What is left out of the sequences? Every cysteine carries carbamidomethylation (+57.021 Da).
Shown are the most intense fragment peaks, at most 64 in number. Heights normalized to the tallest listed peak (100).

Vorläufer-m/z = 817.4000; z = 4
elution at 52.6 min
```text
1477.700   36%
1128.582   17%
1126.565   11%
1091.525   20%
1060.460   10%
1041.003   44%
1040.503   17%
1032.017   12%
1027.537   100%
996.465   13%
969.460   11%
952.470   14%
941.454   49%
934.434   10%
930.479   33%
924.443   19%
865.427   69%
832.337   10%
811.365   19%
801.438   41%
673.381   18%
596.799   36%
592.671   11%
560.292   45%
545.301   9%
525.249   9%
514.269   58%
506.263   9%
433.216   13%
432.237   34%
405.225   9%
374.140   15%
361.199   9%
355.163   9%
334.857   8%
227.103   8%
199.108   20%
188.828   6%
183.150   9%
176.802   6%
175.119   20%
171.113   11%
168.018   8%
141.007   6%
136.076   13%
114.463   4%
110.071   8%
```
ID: TPIGTPAMNMATPTPGHIMSMTPEQLQAWR via the M+1 peak (good)
Modifications: none
Intensity explained: 70%
Bond coverage: 14 of 29
Source protein: Splicing factor 3B subunit 1 (SF3B1, O75533)
Position in protein: 358-387
Precursor neutral mass: 3265.571 Da (M+1 peak)
Stretches of unproven order: T1-P2, I3-M10, A11-T12, P13-T14, P15-I18, M19-M21
Peaks accounted for: 175.119 -> y1+ | 361.199 -> y2+ | 432.237 -> y3+ | 560.292 -> y4+ | 673.381 -> y5+ | 801.438 -> y6+ | 930.479 -> y7+ | 1027.537 -> y8+ | 514.269 -> y8++ | 1128.582 -> y9+ | 1477.700 -> y12+ | 941.454 -> y16++ | 1040.503 -> y18++ | 1126.565 -> y20++ | 199.108 -> b2+ | 865.427 -> b9-H2O+ | 996.465 -> b10-H2O+ | 171.113 -> a2+ | 227.103 -> internal PE | 355.163 -> internal PEQ | 405.225 -> internal PGHI | 110.071 -> H immonium | 1041.003 -> y18++ 13C

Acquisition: The biological source of the sample is Homo sapiens. enzyme=trypsin. Fragmentation type: HCD.